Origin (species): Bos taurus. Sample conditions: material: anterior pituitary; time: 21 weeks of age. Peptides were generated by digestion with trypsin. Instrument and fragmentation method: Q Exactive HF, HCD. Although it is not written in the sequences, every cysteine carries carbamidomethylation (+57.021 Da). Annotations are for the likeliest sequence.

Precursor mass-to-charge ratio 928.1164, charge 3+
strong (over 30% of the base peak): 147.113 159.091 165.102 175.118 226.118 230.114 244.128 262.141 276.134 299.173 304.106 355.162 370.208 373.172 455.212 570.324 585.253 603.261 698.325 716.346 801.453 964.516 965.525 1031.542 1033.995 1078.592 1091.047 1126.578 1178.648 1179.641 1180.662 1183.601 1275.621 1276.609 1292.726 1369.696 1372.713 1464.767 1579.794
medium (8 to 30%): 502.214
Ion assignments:
- 147.11: y1
- 159.09: imm(W)
- 226.12: b2-H2O
- 230.11: int(TAG)
- 244.13: b2
- 262.14: y2
- 355.16: b3-H2O
- 373.17: b3
- 455.21: int(PLED)
- 502.21: b4
- 585.25: b5-H2O
- 603.26: b5
- 698.33: b6-H2O
- 716.35: b6
- 1034.00: y19^2+
- 1126.58: y11
- 1183.60: y12
- 1369.70: y13
Ranking:
- DKEETLPLEDGWWGPGVRPTAGEDK | probable
Modifications: none | Chemical formula: C123H184N32O42 | Precursor mass error: +1.0 ppm | Matched intensity: 46% | Bonds covered: 10 of 24 | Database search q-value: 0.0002 | Source protein: Epoxide hydrolase 1 (EPHX1, A0A3Q1M9R4) | Observed mass: 2781.327 Da | Stretches of unproven order: D1-K2, P7-W12, P15-E23